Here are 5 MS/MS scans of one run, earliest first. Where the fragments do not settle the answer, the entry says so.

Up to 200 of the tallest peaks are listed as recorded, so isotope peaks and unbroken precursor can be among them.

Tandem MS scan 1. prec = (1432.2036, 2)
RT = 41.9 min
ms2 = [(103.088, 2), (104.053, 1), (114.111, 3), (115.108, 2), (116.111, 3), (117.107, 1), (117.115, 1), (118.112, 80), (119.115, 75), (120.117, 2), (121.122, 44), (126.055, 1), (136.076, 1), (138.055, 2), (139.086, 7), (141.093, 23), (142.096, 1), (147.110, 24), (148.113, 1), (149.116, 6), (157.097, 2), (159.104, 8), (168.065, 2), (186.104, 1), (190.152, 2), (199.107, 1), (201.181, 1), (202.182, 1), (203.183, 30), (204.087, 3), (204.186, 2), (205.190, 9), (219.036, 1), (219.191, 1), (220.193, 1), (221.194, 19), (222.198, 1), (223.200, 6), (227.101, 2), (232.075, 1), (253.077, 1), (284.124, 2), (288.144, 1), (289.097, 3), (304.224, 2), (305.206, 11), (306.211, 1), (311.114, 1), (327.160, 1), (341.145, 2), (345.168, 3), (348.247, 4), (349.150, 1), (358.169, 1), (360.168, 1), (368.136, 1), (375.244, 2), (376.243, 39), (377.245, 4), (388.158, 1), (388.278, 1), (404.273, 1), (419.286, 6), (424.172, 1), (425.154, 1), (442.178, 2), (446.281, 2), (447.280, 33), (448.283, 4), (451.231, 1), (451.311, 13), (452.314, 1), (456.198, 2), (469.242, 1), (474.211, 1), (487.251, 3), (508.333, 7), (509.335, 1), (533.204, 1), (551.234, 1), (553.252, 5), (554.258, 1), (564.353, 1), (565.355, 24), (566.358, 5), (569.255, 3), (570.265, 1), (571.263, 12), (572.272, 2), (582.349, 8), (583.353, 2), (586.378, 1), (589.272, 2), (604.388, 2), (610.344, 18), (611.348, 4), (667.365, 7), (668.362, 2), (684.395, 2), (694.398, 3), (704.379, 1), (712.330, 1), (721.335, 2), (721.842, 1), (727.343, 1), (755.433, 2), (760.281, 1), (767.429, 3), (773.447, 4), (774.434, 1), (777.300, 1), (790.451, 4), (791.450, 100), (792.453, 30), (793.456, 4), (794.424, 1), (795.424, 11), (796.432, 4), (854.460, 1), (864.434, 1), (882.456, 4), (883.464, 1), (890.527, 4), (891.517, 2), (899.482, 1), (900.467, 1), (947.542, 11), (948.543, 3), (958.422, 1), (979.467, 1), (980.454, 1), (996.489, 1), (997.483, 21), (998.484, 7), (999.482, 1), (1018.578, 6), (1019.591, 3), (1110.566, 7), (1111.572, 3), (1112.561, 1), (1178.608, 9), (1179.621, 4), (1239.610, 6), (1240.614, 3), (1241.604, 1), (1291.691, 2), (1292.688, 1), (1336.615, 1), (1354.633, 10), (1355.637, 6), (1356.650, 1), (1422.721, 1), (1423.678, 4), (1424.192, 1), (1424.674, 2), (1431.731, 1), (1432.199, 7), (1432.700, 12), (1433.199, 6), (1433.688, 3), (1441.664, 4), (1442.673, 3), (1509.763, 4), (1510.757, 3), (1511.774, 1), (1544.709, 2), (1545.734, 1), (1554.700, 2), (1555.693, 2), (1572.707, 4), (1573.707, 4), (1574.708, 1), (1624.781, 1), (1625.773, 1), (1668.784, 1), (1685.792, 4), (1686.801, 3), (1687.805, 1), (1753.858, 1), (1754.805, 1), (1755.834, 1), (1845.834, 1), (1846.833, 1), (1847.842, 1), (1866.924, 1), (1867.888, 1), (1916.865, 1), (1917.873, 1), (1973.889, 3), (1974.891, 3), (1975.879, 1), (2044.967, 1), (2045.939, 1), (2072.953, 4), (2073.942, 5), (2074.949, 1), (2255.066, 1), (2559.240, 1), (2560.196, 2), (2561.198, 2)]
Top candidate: (+304.21)-DAYGQNDIDDSMICAGVPEGGK(+304.21) - 0.80
Fragment matches: 104.053 is M immonium, 114.111 is reporter ion, 115.108 is reporter ion, 116.111 is reporter ion, 117.107 is reporter ion, 117.115 is reporter ion, 118.112 is reporter ion, 119.115 is reporter ion, 120.117 is reporter ion, 121.122 is reporter ion, 136.076 is Y immonium, 232.075 is internal CAG, 284.124 is internal PEG, 341.145 is internal PEGG, 349.150 is internal YGQ, 451.311 is y1, 452.314 is y1 13C, 508.333 is y2, 509.335 is y2 13C, 565.355 is y3, 566.358 is y3 13C, 694.398 is y4, 773.447 is y5-H2O, 774.434 is y5-NH3, 791.450 is y5, 792.453 is y5 13C, 793.456 is y5 13C2, 890.527 is y6, 947.542 is y7, 948.543 is y7 13C, 1018.578 is y8, 1423.678 is parent-NH3++, 1424.192 is parent-NH3++ 13C, 1916.865 is b15, 1917.873 is b15 13C, 1973.889 is b16, 1974.891 is b16 13C, 1975.879 is b16 13C2, 2072.953 is b17, 2073.942 is b17 13C, 2074.949 is b17 13C2

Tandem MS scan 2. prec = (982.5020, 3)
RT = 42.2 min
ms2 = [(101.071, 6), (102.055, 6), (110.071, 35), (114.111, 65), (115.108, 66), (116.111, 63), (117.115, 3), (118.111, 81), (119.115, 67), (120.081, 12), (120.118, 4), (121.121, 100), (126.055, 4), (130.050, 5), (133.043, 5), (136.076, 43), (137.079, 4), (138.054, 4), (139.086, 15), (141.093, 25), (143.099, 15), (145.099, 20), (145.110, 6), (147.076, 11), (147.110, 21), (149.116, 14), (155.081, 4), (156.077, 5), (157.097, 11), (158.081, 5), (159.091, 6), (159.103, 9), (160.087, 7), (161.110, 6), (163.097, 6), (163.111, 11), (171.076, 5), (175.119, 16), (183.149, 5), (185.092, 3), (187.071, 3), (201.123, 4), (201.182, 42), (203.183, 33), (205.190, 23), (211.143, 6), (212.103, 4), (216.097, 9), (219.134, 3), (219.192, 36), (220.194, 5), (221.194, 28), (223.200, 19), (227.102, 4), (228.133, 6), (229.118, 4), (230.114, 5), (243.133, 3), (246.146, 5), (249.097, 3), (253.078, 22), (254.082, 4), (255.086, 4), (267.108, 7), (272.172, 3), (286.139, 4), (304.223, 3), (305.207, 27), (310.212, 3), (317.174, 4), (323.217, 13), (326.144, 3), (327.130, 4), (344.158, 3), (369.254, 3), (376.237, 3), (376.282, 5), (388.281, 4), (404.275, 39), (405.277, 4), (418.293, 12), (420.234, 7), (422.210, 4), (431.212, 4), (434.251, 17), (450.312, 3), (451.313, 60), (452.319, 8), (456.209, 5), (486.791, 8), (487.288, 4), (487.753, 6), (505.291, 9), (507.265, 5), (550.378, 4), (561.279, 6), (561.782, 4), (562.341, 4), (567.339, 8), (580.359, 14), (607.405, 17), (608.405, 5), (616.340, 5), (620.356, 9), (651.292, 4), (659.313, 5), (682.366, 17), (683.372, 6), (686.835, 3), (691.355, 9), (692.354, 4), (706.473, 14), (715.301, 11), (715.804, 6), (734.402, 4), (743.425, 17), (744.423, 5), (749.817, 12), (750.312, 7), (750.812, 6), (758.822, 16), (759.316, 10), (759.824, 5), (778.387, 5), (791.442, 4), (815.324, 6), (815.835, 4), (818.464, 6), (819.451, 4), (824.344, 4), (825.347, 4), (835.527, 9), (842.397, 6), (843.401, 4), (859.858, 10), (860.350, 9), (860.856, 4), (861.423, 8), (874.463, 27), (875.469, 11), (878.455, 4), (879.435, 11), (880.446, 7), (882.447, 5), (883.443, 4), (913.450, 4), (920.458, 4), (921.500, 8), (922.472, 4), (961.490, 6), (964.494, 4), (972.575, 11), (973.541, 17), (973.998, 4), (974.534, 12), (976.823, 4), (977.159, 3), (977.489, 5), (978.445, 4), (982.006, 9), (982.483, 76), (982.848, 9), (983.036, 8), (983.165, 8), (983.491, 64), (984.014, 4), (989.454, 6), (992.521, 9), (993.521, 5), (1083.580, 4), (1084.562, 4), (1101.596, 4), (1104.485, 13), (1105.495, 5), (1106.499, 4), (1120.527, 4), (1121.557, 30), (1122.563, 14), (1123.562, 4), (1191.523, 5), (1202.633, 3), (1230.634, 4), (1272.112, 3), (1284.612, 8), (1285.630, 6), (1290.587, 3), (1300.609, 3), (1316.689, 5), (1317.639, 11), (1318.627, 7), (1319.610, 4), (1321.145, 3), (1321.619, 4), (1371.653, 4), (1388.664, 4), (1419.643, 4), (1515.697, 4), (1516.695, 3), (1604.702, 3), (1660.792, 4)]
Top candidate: (+304.21)-VYDC(+57.02)FN(+0.98)SVEGQQLQHEVGVK(+304.21) - 0.99
PTMs: an iTRAQ 8-plex tag on the N-terminus, carbamidomethylation on C4, deamidation on N6 and an iTRAQ 8-plex tag on K20
Formula: C115[13C]14H201N33[15N]2O41S
Cleavages seen: 16 of 19
Species: Penaeus vannamei
Residues the ladder does not order: G10-Q11, Q12-Q14
Fragment matches: 101.071 is Q immonium, 102.055 is E immonium, 110.071 is H immonium, 114.111 is reporter ion, 115.108 is reporter ion, 116.111 is reporter ion, 117.115 is reporter ion, 118.111 is reporter ion, 119.115 is reporter ion, 120.118 is reporter ion, 121.121 is reporter ion, 133.043 is C(cam) immonium, 136.076 is Y immonium, 137.079 is Y immonium 13C, 286.139 is internal VEG, 376.282 is a1, 404.275 is b1, 405.277 is b1 13C, 451.313 is y1, 452.319 is y1 13C, 486.791 is y6++, 487.288 is y6++ 13C, 507.265 is internal QLQH, 550.378 is y2, 567.339 is b2, 607.405 is y3, 608.405 is y3 13C, 682.366 is b3, 683.372 is b3 13C, 706.473 is y4, 819.451 is y12-H2O++, 835.527 is y5, 842.397 is b4, 843.401 is b4 13C, 921.500 is y14++, 972.575 is y6, 976.823 is parent-NH3+++, 977.159 is parent-NH3+++ 13C, 977.489 is parent-NH3+++ 13C2, 989.454 is b5, 1104.485 is b6, 1105.495 is b6 13C, 1106.499 is b6 13C2, 1120.527 is b16++, 1191.523 is b7, 1290.587 is b8, 1419.643 is b9, 1604.702 is b11
Looks chimeric with: (+304.21)-EAGESTLEYSSGLNTQVMYEK(+304.21)/3 at m/z 982.16, with 505.291 is b2, 580.359 is y2, 691.355 is b4, 743.425 is y3, 778.387 is b5, 874.463 is y4, 879.435 is b6, 992.521 is b7, 1121.557 is b8, 1202.633 is y7, 1284.612 is b9, 1371.653 is b10, 1515.697 is b12

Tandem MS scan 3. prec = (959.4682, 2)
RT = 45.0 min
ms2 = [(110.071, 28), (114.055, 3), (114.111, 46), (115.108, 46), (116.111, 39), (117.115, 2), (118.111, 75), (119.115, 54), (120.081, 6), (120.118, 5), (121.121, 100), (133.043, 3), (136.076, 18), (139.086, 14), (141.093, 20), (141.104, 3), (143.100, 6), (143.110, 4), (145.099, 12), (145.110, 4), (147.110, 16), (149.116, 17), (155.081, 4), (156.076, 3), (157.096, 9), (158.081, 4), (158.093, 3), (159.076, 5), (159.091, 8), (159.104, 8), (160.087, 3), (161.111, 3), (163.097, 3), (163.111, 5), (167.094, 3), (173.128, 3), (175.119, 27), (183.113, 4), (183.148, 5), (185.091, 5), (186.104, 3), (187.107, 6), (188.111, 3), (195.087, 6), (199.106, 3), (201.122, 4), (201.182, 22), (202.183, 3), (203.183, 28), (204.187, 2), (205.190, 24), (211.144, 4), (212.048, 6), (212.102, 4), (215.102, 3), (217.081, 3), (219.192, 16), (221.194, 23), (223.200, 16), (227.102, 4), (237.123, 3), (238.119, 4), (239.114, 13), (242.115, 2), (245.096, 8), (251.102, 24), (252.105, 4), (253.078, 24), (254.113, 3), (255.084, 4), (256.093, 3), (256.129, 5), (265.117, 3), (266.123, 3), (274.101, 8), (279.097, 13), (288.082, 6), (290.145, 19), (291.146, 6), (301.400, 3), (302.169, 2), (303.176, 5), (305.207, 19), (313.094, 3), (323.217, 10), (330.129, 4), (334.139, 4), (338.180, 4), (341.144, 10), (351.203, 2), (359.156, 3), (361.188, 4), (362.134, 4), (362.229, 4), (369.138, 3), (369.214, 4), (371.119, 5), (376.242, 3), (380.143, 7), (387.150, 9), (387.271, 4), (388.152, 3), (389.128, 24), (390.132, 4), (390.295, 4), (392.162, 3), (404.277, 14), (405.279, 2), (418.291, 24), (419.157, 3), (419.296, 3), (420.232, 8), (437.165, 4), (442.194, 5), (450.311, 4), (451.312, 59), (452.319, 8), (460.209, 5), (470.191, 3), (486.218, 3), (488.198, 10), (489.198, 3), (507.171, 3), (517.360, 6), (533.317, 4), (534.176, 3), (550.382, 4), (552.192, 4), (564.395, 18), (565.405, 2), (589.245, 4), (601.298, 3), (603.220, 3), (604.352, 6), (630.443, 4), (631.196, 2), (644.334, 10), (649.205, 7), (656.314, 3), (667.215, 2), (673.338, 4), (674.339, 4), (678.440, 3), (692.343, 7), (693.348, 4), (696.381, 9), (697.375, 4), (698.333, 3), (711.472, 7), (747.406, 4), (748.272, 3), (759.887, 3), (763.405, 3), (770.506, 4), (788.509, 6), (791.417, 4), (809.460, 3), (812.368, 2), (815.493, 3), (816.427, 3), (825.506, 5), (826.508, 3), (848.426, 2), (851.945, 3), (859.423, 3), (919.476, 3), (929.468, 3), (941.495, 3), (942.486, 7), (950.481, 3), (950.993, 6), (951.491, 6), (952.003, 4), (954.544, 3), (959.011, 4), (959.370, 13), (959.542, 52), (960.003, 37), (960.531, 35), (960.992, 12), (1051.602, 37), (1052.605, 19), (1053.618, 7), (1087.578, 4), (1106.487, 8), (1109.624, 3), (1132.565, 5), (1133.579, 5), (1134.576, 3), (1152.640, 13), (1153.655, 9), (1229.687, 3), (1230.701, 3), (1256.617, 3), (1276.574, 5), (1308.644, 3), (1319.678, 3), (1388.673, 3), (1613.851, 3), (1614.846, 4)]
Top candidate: DYTGDDVTPENFLK(+304.21) - 0.99
PTMs: an iTRAQ 8-plex tag on K14
Formula: C78[13C]7H128N19[15N]O30
Cleavages seen: 12 of 13
Species: Penaeus vannamei
Residues the ladder does not order: D1-Y2
Fragment matches: 114.111 is reporter ion, 115.108 is reporter ion, 116.111 is reporter ion, 117.115 is reporter ion, 118.111 is reporter ion, 119.115 is reporter ion, 120.118 is reporter ion, 121.121 is reporter ion, 136.076 is Y immonium, 251.102 is a2, 252.105 is a2 13C, 256.093 is internal TGD-H2O, 274.101 is internal TGD, 279.097 is b2, 288.082 is internal GDD, 330.129 is internal DDV, 341.144 is internal PEN, 362.134 is b3-H2O, 380.143 is b3, 387.150 is internal GDDV, 388.152 is internal GDDV 13C, 389.128 is internal TGDD, 390.132 is internal TGDD 13C, 419.157 is b4-H2O, 437.165 is b4, 442.194 is internal TPEN, 451.312 is y1, 452.319 is y1 13C, 534.176 is b5-H2O, 552.192 is b5, 564.395 is y2, 601.298 is internal PENFL, 649.205 is b6-H2O, 667.215 is b6, 711.472 is y3, 748.272 is b7-H2O, 825.506 is y4, 826.508 is y4 13C, 950.481 is parent-H2O++, 954.544 is y5, 1051.602 is y6, 1052.605 is y6 13C, 1152.640 is y7

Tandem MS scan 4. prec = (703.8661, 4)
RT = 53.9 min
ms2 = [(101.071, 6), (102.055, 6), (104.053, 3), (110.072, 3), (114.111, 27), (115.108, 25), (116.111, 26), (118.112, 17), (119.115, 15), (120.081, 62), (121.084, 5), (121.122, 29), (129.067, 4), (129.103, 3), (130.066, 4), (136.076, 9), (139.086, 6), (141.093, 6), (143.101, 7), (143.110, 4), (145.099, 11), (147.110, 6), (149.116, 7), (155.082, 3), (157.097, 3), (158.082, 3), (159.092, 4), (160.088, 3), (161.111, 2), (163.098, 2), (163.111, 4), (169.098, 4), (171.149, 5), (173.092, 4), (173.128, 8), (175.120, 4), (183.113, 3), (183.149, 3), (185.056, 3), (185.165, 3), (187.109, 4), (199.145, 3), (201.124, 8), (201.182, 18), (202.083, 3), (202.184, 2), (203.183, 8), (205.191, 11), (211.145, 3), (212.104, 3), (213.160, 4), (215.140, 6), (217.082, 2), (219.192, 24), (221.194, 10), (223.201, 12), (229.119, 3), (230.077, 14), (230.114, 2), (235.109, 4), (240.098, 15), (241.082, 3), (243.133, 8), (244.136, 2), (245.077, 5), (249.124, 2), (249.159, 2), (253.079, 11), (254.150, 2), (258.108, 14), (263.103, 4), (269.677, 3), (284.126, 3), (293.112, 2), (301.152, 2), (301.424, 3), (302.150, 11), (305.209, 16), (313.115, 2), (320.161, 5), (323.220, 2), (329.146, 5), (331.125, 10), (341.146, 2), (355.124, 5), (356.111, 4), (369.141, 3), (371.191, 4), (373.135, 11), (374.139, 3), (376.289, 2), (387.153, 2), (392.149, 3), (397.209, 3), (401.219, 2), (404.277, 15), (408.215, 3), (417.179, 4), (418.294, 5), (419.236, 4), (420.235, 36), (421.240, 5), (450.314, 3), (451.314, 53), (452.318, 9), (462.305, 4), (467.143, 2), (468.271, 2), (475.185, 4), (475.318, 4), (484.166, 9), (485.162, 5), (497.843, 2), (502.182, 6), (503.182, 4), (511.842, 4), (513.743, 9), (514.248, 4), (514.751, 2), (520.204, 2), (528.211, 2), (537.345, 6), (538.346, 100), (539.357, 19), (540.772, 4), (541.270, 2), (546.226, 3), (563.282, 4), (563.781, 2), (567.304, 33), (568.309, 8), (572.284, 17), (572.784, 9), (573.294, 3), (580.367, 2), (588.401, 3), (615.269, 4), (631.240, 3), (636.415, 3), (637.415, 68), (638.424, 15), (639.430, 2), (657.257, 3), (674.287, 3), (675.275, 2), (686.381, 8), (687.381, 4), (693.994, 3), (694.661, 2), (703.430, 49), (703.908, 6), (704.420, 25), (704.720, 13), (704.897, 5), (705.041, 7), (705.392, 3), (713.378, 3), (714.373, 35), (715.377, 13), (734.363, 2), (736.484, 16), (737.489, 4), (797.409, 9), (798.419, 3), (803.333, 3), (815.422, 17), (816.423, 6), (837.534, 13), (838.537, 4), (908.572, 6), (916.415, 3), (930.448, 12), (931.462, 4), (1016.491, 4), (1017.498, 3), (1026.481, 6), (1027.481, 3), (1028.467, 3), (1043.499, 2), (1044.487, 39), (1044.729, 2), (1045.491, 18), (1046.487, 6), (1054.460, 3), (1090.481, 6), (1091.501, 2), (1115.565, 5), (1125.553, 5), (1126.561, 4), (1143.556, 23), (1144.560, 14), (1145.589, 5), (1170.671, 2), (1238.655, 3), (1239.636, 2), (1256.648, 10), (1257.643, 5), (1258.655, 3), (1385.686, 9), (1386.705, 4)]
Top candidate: (+304.21)-DFFTN(+0.98)NVLEQEDFATVVSK(+304.21) - 0.95
PTMs: an iTRAQ 8-plex tag on the N-terminus, deamidation on N5 and an iTRAQ 8-plex tag on K19
Formula: C113[13C]14H194N28[15N]2O41
Cleavages seen: 16 of 18
Species: Penaeus vannamei
Residues the ladder does not order: Q10-E11, D12-F13
Fragment matches: 101.071 is Q immonium, 102.055 is E immonium, 114.111 is reporter ion, 115.108 is reporter ion, 116.111 is reporter ion, 118.112 is reporter ion, 119.115 is reporter ion, 121.122 is reporter ion, 155.082 is internal AT-H2O, 169.098 is internal VS-H2O, 171.149 is internal VV-CO, 173.092 is internal AT, 173.128 is internal TV-CO, 183.113 is internal TV-H2O, 185.165 is internal VL-CO, 187.109 is internal VS, 199.145 is internal VV, 201.124 is internal TV, 202.083 is internal N(+0.98)N-CO, 213.160 is internal VL, 215.140 is internal LE-CO, 217.082 is internal TN(+0.98), 230.077 is internal N(+0.98)N, 230.114 is internal EQ-CO, 235.109 is internal DF-CO, 240.098 is internal EQ-H2O, 243.133 is internal LE, 244.136 is internal LE 13C, 245.077 is internal ED, 249.124 is internal FT, 258.108 is internal EQ, 263.103 is internal DF, 269.677 is y2++, 302.150 is internal FAT-H2O, 305.209 is whole tag, 313.115 is internal TN(+0.98)N-H2O, 320.161 is internal FAT, 329.146 is internal N(+0.98)NV, 331.125 is internal TN(+0.98)N, 355.124 is internal QED-H2O, 371.191 is internal LEQ, 373.135 is internal QED, 374.139 is internal QED 13C, 420.235 is b1, 421.240 is b1 13C, 451.314 is y1, 452.318 is y1 13C, 520.204 is internal QEDF, 538.346 is y2, 567.304 is b2, 568.309 is b2 13C, 637.415 is y3, 686.381 is a3, 687.381 is a3 13C, 714.373 is b3, 715.377 is b3 13C, 736.484 is y4, 737.489 is y4 13C, 797.409 is b4-H2O, 798.419 is b4-H2O 13C, 815.422 is b4, 816.423 is b4 13C, 837.534 is y5, 838.537 is y5 13C, 908.572 is y6, 930.448 is b5, 1016.491 is a6, 1017.498 is a6 13C, 1026.481 is b6-H2O, 1027.481 is b6-H2O 13C, 1044.487 is b6, 1045.491 is b6 13C, 1046.487 is b6 13C2, 1115.565 is a7, 1125.553 is b7-H2O, 1126.561 is b7-H2O 13C, 1143.556 is b7, 1144.560 is b7 13C, 1170.671 is y8, 1256.648 is b8, 1257.643 is b8 13C, 1258.655 is b8 13C2, 1385.686 is b9

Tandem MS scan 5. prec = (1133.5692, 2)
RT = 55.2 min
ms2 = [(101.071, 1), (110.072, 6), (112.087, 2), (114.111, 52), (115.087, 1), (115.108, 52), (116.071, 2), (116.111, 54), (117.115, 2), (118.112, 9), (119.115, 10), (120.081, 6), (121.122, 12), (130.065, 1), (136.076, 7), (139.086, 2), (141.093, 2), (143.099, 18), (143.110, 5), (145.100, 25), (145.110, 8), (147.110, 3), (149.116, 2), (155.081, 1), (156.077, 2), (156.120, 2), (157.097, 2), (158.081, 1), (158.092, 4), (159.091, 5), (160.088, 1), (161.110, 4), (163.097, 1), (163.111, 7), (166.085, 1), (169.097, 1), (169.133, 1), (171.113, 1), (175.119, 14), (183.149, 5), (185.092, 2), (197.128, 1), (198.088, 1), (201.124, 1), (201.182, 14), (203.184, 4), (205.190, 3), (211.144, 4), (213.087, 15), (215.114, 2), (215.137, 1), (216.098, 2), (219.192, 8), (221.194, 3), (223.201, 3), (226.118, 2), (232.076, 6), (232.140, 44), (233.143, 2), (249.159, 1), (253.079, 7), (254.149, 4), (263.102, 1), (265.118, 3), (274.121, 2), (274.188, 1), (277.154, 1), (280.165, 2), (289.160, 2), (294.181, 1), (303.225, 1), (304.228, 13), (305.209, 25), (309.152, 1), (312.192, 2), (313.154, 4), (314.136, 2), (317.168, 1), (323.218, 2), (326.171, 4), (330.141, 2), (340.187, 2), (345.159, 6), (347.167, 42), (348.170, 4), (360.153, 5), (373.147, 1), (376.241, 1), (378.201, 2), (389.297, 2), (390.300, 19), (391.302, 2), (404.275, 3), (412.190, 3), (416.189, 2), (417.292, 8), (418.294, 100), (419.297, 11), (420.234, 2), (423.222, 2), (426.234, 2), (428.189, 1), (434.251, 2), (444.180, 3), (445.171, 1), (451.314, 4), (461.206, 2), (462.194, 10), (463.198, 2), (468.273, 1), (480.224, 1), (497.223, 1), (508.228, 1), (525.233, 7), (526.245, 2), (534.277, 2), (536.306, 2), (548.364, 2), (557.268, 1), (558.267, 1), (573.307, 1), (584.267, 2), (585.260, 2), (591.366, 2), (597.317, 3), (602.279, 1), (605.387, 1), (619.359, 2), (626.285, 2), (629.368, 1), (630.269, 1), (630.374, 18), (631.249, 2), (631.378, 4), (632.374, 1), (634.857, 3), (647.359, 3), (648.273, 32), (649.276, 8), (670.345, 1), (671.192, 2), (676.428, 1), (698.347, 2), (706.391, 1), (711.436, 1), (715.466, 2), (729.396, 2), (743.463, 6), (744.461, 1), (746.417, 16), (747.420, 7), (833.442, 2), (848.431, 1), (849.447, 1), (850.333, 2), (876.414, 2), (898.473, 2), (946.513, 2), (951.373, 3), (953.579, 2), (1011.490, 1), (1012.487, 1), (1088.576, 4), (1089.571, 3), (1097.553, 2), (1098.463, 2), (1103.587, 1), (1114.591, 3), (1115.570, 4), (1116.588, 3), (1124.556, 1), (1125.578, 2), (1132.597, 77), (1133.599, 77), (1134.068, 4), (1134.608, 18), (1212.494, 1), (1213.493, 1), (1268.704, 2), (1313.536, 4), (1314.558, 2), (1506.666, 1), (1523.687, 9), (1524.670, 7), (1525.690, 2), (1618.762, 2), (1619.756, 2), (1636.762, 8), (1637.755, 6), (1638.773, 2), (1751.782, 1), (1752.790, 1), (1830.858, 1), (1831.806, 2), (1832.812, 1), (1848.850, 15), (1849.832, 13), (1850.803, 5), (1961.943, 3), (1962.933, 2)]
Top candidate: (+304.21)-LPDLPITNFTSDWN(+0.98)DGR - 0.99
PTMs: an iTRAQ 8-plex tag on the N-terminus and deamidation on N14
Formula: C94[13C]7H152N25[15N]O33
Cleavages seen: 14 of 16
Species: Penaeus vannamei
Residues the ladder does not order: P5-I6, S11-D12
Fragment matches: 112.087 is R-NH3 immonium, 114.111 is reporter ion, 115.108 is reporter ion, 116.111 is reporter ion, 117.115 is reporter ion, 118.112 is reporter ion, 119.115 is reporter ion, 121.122 is reporter ion, 158.092 is y1-NH3, 159.091 is W immonium, 175.119 is y1, 183.149 is internal LP-CO, 185.092 is internal PD-CO, 197.128 is internal IT-H2O, 198.088 is internal TN-H2O, 211.144 is internal LP, 213.087 is internal PD, 215.114 is y2-NH3, 215.137 is internal IT, 216.098 is internal TN, 232.140 is y2, 233.143 is y2 13C, 294.181 is internal PIT-H2O, 312.192 is internal PIT, 326.171 is internal PDL, 330.141 is y3-NH3, 347.167 is y3, 348.170 is y3 13C, 390.300 is a1, 391.302 is a1 13C, 418.294 is b1, 419.297 is b1 13C, 423.222 is internal PDLP, 426.234 is internal PITN, 444.180 is y4-H2O, 445.171 is y4-NH3, 462.194 is y4, 463.198 is y4 13C, 536.306 is internal PDLPI, 630.269 is y5-H2O, 630.374 is b3, 631.249 is y5-NH3, 631.378 is b3 13C, 648.273 is y5, 649.276 is y5 13C, 715.466 is a4, 743.463 is b4, 744.461 is b4 13C, 850.333 is y7, 951.373 is y8, 1098.463 is y9, 1124.556 is parent-H2O++, 1212.494 is y10, 1213.493 is y10 13C, 1313.536 is y11, 1506.666 is y13-NH3, 1523.687 is y13, 1618.762 is y14-H2O, 1619.756 is y14-H2O 13C, 1636.762 is y14, 1637.755 is y14 13C, 1638.773 is y14 13C2, 1751.782 is y15, 1752.790 is y15 13C, 1831.806 is y16-NH3, 1832.812 is y16-NH3 13C, 1848.850 is y16

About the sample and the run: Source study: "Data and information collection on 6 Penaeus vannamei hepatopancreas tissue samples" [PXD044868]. Derived from Penaeus vannamei. Conditions of this sample: material: hepatopancreas; treatment: white spot syndrome virus infection; time: 12 h post infection. The digesting enzyme was trypsin. Spectra from Q Exactive HF.